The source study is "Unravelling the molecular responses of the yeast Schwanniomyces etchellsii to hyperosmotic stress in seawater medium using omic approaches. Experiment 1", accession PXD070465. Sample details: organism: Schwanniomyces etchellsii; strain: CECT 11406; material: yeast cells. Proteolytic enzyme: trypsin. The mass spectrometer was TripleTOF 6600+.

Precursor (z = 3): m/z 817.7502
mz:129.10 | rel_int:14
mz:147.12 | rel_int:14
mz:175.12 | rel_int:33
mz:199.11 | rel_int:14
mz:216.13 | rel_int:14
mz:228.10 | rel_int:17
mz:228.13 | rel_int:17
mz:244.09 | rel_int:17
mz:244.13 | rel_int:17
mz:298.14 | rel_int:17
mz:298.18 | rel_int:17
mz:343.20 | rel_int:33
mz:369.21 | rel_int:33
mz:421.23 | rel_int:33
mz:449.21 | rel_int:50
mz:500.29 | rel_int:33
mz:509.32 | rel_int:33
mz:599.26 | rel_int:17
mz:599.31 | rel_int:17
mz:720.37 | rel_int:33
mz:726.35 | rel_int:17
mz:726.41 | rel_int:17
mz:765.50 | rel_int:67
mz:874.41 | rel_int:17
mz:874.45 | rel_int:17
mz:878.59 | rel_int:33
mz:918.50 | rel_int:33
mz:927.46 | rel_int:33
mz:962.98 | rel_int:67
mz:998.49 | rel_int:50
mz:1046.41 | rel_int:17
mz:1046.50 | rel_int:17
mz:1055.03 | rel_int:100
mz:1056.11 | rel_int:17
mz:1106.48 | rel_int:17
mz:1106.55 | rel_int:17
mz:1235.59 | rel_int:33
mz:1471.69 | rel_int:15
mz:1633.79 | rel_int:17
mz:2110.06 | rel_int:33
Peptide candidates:
1. AATVIAASDNVTC(+57.02)WALDRLTFR, good, 90%
Bonds covered: 6 of 21 | Neutral mass: 2450.229 Da | Order not shown by the fragments: A1-T3, S8-F21
Peak identities: {"1055.03": "y18++", "962.98": "y16++", "998.49": "y17++", "175.12": "y1+", "343.20": "b4+", "509.32": "b6-H2O+", "927.46": "y15++", "244.13": "b3+", "216.13": "a3+"}